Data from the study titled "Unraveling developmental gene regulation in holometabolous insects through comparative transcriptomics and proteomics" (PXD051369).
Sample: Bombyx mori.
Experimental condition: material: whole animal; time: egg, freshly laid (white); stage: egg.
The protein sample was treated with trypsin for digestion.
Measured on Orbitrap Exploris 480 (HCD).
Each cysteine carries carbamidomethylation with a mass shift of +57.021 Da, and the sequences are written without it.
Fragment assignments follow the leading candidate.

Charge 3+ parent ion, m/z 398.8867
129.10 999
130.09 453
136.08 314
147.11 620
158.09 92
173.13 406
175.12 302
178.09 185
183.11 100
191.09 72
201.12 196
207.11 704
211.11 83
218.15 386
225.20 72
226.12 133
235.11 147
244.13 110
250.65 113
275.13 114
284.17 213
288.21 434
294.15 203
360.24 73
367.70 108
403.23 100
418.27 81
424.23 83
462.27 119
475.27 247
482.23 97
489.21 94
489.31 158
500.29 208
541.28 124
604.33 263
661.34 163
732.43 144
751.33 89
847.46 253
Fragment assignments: y(1)+ (147.11), y(2)+ (218.15), y(4)+ (418.27), y(5)+ (489.31), y(6)+ (604.33), y(7)+ (732.43), y(8)+ (847.46), y(8)++ (424.23), y(10)++ (541.28), b(2)+ (201.12), y(1)-H2O+ (129.10), y(1)-NH3+ (130.09), b(2)-H2O+ (183.11), a(2)+ (173.13)
Possible sequences: {"LSFDKDASIAK": 0.99}
Elemental formula: C53H87N13O18
Mass error: +7.6 ppm
Intensity explained: 48%
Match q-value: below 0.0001
Protein match: Transaldolase (Q1HPK3)
Measured neutral mass: 1193.638 Da